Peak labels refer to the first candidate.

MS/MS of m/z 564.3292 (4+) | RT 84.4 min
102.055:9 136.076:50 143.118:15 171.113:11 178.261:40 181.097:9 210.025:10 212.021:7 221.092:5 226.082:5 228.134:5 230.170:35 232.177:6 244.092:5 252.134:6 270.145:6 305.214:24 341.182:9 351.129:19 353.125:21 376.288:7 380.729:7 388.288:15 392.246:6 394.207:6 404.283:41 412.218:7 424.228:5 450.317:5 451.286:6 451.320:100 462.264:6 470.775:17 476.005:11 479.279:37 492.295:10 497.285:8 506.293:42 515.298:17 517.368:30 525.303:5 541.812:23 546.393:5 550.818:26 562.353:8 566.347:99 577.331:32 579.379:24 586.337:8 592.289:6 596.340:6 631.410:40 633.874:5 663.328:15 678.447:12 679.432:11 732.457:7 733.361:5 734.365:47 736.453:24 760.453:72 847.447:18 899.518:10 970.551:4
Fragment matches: 451.32 y1; 566.35 y2; 760.45 b4; 136.08 imm. Y; 404.28 b1; 631.41 b3; 517.37 b2; 736.45 y4; 305.21 cleaved tag; 143.12 int GL-28; 171.11 int GL; 679.43 y3; 899.52 y5; 102.06 imm. E; 341.18 int PTAA; 732.46 a4; 376.29 a1; 412.22 int PTAAA; 252.13 int PTA-18; 270.15 int PTA; 525.30 int PTAAAL; 244.09 int NE; 226.08 int NE-18; 228.13 int IN; 221.09 int YG; 970.55 y6
Assignment: (tmtpro)-VINEPTAAALAYGLDK(tmtpro) (prob. 99%)
Formula: C90[13C]14H170N20[15N]4O30; Mass error: +0.5 ppm

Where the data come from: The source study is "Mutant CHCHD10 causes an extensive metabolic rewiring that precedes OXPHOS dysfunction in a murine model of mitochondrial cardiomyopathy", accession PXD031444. Taxon: Mus musculus. Conditions of this sample: material: heart. The protein sample was treated with trypsin for digestion. Acquired on Orbitrap Fusion Lumos with HCD.